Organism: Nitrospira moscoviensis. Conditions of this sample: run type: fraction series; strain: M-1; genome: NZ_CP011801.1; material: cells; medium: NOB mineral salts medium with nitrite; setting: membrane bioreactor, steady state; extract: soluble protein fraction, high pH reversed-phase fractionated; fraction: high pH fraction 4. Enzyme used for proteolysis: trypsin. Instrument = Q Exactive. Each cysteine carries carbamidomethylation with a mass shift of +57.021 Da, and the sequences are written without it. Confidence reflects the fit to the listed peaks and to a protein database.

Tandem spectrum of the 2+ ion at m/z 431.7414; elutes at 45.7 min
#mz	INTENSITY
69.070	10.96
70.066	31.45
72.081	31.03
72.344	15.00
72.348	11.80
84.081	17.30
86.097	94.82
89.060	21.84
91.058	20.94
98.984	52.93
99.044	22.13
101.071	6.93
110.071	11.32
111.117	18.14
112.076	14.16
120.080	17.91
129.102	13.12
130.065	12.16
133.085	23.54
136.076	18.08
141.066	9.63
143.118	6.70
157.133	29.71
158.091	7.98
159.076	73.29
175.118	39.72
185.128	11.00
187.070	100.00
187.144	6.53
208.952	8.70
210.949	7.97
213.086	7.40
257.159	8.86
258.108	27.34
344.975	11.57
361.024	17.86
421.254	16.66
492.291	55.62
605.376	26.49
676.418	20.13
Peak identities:
175.118  y1 +R
421.254  y3 +FV
492.291  y4 +A
605.376  y5 +L
676.418  y6 +A
187.070  b2 +DA
258.108  b3 +A
158.091  y1-NH3
257.159  y2-NH3
159.076  a2
157.133  int(AL-CO)
185.128  int(AL)
72.081  immonium V
86.097  immonium L/I
120.080  immonium F
Best hit: DAALAFVR - 0.99
Modifications: none
Molecular formula: C39H63N11O11
Calculated monoisotopic mass: 861.4709 Da
Share of listed intensity explained: 58%
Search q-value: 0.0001
Precursor neutral mass: 861.468 Da